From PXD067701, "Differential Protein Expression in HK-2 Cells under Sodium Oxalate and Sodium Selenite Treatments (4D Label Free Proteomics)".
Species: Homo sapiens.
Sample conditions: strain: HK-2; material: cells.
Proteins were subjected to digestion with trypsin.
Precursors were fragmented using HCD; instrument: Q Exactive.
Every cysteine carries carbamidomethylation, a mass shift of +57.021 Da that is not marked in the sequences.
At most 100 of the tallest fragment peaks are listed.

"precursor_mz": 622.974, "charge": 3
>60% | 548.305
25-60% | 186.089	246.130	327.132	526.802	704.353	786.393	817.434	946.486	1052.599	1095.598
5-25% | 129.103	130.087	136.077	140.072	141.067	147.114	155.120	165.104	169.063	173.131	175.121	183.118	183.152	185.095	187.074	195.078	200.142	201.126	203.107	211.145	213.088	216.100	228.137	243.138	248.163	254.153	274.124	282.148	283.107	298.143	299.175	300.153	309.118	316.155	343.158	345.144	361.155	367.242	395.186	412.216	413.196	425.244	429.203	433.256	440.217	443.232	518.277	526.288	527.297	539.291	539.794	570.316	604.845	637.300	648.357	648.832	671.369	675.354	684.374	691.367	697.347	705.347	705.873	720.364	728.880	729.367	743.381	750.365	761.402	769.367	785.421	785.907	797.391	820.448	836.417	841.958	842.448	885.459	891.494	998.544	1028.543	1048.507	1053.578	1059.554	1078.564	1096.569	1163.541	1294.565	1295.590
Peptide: CLSLVMDDEIESEAKK (90%)
Modified residues: only the fixed ones | Elemental formula: C77H131N19O30S2 | Matched intensity: 11% | Bond coverage: 6 of 15 | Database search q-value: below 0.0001 | Protein match: Nexilin (NEXN, Q0ZGT2) | Stretches of unproven order: C1-L2, L4-M6, D8-I10, E11-K15
Matched peaks: b6 at 704.353; a2 at 246.130; y1-H2O at 129.103; y6 at 691.367; y10 at 1163.541; y1 at 147.114; b2 at 274.124; b3 at 361.155; y14 2+ at 797.391; y1-NH3 at 130.087; y9 at 1048.507